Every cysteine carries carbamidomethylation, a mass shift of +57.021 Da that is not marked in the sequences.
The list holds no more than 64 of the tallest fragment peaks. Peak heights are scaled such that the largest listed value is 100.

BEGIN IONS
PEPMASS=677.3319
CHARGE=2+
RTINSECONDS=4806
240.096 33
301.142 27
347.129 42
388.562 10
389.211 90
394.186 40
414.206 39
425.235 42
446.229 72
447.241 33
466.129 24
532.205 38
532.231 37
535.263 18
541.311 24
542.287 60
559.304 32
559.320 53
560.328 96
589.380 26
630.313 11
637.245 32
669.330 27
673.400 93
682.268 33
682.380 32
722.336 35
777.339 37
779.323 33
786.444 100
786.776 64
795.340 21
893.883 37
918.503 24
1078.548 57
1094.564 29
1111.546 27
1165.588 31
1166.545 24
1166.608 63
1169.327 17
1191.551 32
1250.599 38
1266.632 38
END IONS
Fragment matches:
389.211 → y4
446.229 → y5
542.287 → y6-NH3
559.320 → y6
682.268 → b6
777.339 → b7-H2O
786.444 → y8
795.340 → b7
1078.548 → y10
1165.588 → y11
1266.632 → y12
ID: STSYENILGGNAK
Reliability: near certain
Elemental formula: C57H92N16O22 | Calculated mass: 1352.6572 Da | Error: -5.9 ppm | Share of listed intensity explained: 33% | Bond coverage: 8 of 12 | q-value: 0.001 | Organism: Flavobacterium johnsoniae | Neutral mass: 1352.649 Da | Residues the ladder does not order: Y4-E5, G10-K13

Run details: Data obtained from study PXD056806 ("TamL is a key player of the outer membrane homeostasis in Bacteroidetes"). Organism: Flavobacterium johnsoniae. Sample details: medium: CYE medium. Protein cleavage by trypsin. Measured on timsTOF Pro.